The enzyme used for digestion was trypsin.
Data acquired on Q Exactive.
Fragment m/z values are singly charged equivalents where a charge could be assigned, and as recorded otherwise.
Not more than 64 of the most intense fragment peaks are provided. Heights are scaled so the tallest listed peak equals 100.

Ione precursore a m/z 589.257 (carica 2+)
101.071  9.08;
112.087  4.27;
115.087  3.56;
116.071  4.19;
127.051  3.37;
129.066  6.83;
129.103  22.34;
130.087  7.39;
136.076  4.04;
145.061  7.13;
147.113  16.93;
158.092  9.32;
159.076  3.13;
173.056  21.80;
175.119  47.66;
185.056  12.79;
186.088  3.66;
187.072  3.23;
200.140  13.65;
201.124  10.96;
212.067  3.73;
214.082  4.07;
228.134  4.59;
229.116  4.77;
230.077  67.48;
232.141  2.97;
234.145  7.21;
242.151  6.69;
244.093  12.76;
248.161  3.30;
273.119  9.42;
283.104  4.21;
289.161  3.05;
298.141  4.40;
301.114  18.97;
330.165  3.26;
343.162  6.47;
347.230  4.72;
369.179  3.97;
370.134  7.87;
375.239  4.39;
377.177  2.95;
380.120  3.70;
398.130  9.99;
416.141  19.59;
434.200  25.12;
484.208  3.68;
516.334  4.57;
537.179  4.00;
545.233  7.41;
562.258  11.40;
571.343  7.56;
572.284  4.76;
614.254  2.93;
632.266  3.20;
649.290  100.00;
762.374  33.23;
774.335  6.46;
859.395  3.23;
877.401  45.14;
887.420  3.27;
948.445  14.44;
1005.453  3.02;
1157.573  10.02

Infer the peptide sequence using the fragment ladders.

The precursor at m/z 589.257, charge 2+, has a neutral mass of 1176.499 Da.

y-ion series, C-terminus onward, starting at 19.018 (water plus a proton):
y1 175.119: +156.101 = R
y3 377.177: +202.058 = a gap consistent with A + M, or C + V, or D + S
y4 434.200: +57.023 = G
y5 562.258: +128.058 = Q
y6 649.290: +87.032 = S
y7 762.374: +113.084 = L/I
y8 877.401: +115.027 = D
y9 948.445: +71.044 = A
y10 1005.453: +57.008 = G
Delta mass, final y ion to intact peptide (MH+): 172.05 = a gap consistent with D + G

b series | from N-terminus | start H+ (1.007):
b2 173.056: +172.049 = a gap consistent with D + G
b3 230.077: +57.021 = G
b4 301.114: +71.037 = A
b5 416.141: +115.027 = D

So far the sequence reads <172.049>GADLSQG<202.058>R, with masses in place of the unread parts. Any L could be I.

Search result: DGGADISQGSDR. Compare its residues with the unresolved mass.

Gap 172.049 -> DG (172.048)
Gap 202.058 -> SD (202.059)
Whole peptide: calculated 1176.501 Da, measured 1176.499.

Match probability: 0.99
Assigned peaks: 101.071 [Q immonium] | 112.087 [R-17 immonium] | 129.066 [internal GA] | 145.061 [a2] | 158.092 [y1-17] | 159.076 [internal AD-28] | 173.056 [b2] | 175.119 [y1] | 186.088 [internal QG] | 187.072 [internal AD] | 201.124 [internal IS] | 212.067 [b3-18] | 229.116 [internal DI] | 230.077 [b3] | 244.093 [internal GAD] | 273.119 [y2-17] | 283.104 [b4-18] | 301.114 [b4] | 377.177 [y3] | 398.130 [b5-18] | 416.141 [b5] | 434.200 [y4] | 545.233 [y5-17] | 562.258 [y5] | 632.266 [y6-17] | 649.290 [y6] | 762.374 [y7] | 859.395 [y8-18] | 877.401 [y8] | 948.445 [y9] | 1005.453 [y10]